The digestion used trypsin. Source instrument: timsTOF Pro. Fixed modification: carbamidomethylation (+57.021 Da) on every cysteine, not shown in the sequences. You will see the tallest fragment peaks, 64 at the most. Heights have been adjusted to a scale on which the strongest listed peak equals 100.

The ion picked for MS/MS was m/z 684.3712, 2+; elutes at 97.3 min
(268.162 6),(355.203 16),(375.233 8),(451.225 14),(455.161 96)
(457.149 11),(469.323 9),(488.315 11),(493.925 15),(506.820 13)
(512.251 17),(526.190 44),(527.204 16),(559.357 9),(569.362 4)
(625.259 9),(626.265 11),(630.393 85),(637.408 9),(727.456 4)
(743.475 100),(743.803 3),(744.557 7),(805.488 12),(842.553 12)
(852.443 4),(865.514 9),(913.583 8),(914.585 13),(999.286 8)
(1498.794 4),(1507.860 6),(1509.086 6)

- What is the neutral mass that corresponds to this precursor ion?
  A neutral mass of 1366.728 Da follows from (m/z − 1.00728) × 2.

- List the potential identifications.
  * (-17.03)-QMDPAVIAAIISR, 0.98

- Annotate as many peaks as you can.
  y3+	375.233
b4+	455.161
y4+	488.315
b5+	526.190
y5+	559.357
b6+	625.259
y6+	630.393
y7+	743.475
y8+	842.553
y9+	913.583

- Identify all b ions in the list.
  b4, b5 and b6.

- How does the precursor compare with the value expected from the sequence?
  That is an error of 0.0 ppm, since the calculated m/z is 684.3712.

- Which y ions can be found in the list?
  y3, y4, y5, y6, y7, y8 and y9.